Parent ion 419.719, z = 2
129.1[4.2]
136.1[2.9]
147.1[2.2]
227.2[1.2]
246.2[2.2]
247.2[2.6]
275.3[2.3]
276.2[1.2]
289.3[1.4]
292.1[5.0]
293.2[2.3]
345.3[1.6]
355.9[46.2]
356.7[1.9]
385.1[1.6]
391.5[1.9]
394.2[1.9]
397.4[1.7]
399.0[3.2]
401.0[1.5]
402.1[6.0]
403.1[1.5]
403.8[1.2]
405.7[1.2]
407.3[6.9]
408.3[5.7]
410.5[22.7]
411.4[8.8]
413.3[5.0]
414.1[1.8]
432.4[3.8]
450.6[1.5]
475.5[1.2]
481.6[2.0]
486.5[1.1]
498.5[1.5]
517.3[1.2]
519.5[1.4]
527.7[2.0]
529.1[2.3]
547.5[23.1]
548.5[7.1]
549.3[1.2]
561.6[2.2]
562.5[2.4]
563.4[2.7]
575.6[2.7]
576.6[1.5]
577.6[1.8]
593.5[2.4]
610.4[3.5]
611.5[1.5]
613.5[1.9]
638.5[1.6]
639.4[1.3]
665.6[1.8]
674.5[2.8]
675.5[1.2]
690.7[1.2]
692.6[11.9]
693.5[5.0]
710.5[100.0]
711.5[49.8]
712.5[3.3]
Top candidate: GAYDSVVK
Estimated probability: 0.99
Modifications: none
Chemical formula: C37H59N9O13
Monoisotopic mass: 837.4232 Da
Matched intensity: 71%
Backbone bonds with an ion: 5 of 7
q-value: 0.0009
Ions assigned:
136.1,imm(Y)
147.1,y1
246.2,y2
292.1,b3
355.9,y6^2
407.3,b4
410.5,prec-H2O^2
432.4,y4
547.5,y5
548.5,y5+i
593.5,b6
692.6,b7
710.5,y6
711.5,y6+i

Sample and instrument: Organism: Selaginella moellendorffii. Sample details: run type: fraction series; material: green tissue; extract: native protein extract, size exclusion chromatography; fraction: SEC fraction 12. Cleaved with trypsin. Note that the instrument was Orbitrap Fusion Lumos. MS2 resolution: low (0.5 m/z tolerance).